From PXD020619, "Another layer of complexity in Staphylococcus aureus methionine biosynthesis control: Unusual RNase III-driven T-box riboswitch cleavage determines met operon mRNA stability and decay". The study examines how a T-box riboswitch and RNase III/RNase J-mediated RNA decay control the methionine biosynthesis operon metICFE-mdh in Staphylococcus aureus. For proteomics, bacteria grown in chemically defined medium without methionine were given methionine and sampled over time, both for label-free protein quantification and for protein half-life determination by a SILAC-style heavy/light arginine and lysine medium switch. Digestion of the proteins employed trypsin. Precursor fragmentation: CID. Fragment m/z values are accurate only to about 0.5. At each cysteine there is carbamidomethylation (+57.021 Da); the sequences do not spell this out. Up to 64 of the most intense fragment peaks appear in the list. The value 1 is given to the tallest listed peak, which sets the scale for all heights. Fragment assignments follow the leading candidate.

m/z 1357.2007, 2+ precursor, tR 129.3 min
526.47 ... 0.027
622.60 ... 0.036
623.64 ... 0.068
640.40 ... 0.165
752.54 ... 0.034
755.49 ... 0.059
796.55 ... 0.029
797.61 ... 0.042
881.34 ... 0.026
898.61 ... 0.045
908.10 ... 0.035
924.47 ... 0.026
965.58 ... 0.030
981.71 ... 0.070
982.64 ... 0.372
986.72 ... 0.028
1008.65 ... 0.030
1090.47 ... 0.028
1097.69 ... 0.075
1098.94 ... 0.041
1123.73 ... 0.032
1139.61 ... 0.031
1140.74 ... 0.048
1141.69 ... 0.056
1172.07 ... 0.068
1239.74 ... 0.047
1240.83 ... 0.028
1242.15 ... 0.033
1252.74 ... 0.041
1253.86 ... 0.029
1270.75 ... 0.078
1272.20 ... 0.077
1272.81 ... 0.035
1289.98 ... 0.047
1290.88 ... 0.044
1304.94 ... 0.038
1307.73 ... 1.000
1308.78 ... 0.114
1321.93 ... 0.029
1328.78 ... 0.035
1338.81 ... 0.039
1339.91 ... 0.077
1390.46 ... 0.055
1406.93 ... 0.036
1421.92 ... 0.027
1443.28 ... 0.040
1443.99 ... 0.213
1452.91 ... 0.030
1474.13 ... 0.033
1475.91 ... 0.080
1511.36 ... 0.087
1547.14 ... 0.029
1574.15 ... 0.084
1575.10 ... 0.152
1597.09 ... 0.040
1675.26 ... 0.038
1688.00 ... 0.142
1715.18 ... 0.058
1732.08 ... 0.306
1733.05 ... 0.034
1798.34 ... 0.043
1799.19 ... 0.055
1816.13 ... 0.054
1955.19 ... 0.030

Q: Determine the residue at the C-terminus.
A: Arginine (R)

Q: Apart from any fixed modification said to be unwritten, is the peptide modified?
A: Yes, it bears a heavy SILAC label on K13 and a heavy SILAC label on R24.

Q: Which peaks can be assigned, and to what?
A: 526.47 is y4, 622.60 is y5-H2O, 640.40 is y5, 755.49 is y6, 898.61 is b9, 965.58 is y8-NH3, 982.64 is y8, 986.72 is y17++, 1008.65 is b10-H2O, 1097.69 is y9, 1139.61 is b11, 1252.74 is b12-H2O, 1270.75 is b12, 1307.73 is y11, 1308.78 is y11 isotope, 1328.78 is y23++, 1406.93 is b13, 1443.99 is y12, 1475.91 is a14, 1575.10 is y13, 1688.00 is y14, 1732.08 is b16, 1733.05 is b16 isotope, 1799.19 is y15-NH3, 1816.13 is y15, 1955.19 is y17-NH3

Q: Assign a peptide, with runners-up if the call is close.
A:
1. GLAEEQNGVQLMK(+8)PIDNLDNLLDR(+10) (prob. 99%)

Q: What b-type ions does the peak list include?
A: b9, b11, b12, b13 and b16.

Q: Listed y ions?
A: y4, y5, y6, y8, y9, y11, y12, y13, y14, y15, y17 and y23.

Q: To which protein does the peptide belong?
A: Fructose-bisphosphate aldolase class 1 (fda, A6QK93), residues 105 to 128.

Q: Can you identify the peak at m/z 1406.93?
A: mz=1406.93; ion=b13; description=the first 13 residues (GLAEEQNGVQLMK), charge 1+